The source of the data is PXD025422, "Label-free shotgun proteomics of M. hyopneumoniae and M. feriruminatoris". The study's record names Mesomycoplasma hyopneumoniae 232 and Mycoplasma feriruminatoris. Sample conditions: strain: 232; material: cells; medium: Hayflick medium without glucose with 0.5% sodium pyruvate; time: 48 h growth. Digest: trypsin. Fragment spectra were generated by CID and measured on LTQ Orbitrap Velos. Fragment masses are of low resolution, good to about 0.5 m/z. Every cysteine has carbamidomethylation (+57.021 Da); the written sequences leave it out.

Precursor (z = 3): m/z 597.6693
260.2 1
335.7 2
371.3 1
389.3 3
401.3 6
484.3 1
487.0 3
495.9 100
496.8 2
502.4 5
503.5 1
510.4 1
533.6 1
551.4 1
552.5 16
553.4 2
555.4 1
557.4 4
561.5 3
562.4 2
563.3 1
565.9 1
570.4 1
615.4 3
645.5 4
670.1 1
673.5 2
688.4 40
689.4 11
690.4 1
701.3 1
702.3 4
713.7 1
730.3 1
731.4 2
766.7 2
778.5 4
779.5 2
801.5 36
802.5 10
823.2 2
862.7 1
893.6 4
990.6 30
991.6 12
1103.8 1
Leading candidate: KFDPSILPDYIIELK - very strong
Formula: C86H135N17O24
Theoretical neutral mass: 1789.9866 Da
Intensity explained: 89%
Backbone bonds with an ion: 8 of 14
From protein: Phosphotriesterase-related protein (mhp389, Q600R5)
Protein positions: 331-345
Stretches of unproven order: K1-I6, L14-K15
Annotated peaks: 389.3 y3; 401.3 b7^2+; 487.0 y8-H2O^2+; 495.9 y8^2+; 502.4 y4; 503.5 y4 M+1; 552.5 y9^2+; 557.4 b5-H2O; 615.4 y5; 645.5 b11^2+; 688.4 b6; 689.4 b6 M+1; 702.3 b12^2+; 766.7 b13^2+; 778.5 y6; 779.5 y6 M+1; 801.5 b7; 802.5 b7 M+1; 893.6 y7; 990.6 y8; 991.6 y8 M+1